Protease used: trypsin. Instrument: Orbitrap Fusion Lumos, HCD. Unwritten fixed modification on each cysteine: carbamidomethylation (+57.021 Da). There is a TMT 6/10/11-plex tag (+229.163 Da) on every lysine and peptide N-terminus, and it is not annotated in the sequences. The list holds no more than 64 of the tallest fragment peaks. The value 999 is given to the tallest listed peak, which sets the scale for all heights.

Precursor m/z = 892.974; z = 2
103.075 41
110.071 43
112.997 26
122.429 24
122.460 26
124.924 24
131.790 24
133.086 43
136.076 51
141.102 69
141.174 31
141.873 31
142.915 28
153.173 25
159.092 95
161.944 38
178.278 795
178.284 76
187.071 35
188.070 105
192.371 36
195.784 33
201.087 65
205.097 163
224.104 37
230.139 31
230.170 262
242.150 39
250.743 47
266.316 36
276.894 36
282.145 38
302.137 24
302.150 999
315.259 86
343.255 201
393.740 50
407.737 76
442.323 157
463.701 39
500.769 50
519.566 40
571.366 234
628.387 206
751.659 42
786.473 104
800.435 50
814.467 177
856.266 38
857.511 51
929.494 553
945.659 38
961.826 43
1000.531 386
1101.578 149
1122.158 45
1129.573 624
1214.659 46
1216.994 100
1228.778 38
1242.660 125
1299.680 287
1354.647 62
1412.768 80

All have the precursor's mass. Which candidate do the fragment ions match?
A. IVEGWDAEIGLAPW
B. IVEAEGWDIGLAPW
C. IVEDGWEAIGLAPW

(A)

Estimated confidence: 99%
Annotation: 159.092 (W immonium); 187.071 (internal-EG); 201.087 (internal-AE); 205.097 (y_1); 230.170 (tag ion); 242.150 (internal-GLA); 302.150 (y_2); 315.259 (a_1); 343.255 (b_1); 442.323 (b_2); 571.366 (b_3); 628.387 (b_4); 786.473 (a_5); 814.467 (b_5); 929.494 (b_6); 1000.531 (b_7); 1101.578 (a_8); 1129.573 (b_8); 1214.659 (a_9); 1242.660 (b_9); 1299.680 (b_10); 1412.768 (b_11)